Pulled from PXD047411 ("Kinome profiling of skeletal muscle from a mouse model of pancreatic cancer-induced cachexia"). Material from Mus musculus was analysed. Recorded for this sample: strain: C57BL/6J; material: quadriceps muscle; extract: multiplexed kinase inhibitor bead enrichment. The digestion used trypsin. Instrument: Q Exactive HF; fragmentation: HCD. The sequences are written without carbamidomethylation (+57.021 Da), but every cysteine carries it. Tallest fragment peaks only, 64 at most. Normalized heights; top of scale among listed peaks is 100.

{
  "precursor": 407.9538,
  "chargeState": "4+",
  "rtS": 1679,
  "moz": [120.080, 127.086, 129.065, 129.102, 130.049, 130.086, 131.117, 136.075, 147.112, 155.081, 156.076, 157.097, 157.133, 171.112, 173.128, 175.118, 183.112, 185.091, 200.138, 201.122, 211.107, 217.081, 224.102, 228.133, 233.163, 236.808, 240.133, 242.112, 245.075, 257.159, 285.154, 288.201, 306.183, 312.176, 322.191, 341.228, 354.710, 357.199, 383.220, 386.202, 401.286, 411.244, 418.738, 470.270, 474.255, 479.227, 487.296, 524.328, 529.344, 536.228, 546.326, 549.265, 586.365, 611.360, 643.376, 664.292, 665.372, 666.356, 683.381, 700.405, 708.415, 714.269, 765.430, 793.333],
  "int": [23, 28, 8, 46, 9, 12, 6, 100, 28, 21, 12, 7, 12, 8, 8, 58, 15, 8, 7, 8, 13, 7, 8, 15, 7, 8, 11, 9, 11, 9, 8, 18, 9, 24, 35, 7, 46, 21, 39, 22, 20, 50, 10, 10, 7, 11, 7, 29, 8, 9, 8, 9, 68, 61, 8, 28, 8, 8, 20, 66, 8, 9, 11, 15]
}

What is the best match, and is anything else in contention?
1) KQEYDEAGPSIVHR [confident]

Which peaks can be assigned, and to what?
136.075 is imm. Y, 611.360 is y5, 175.118 is y1, 411.244 is y3, 354.710 is y6++, 383.220 is y7++, 524.328 is y4, 127.086 is GP-CO internal, 664.292 is b5, 312.176 is y2, 120.080 is b2-H2O++, 386.202 is b3, 155.081 is GP internal, 793.333 is b6, 183.112 is SI-H2O internal, 240.133 is b2-NH3, 765.430 is y7, 245.075 is DE internal, 418.738 is y8++, 242.112 is GPS internal, 257.159 is b2, 549.265 is b4, 306.183 is y5++, 236.808 is y6+++, 129.065 is AG internal, 201.122 is SI internal, 173.128 is SI-CO internal, 708.415 is y6, 224.102 is GPS-H2O internal, 185.091 is b3-NH3++, 217.081 is DE-CO internal, 474.255 is y9-H2O++

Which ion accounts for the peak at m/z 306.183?
That's y5++ at m/z 306.183, in other words the last 5 residues (SIVHR), charge 2+.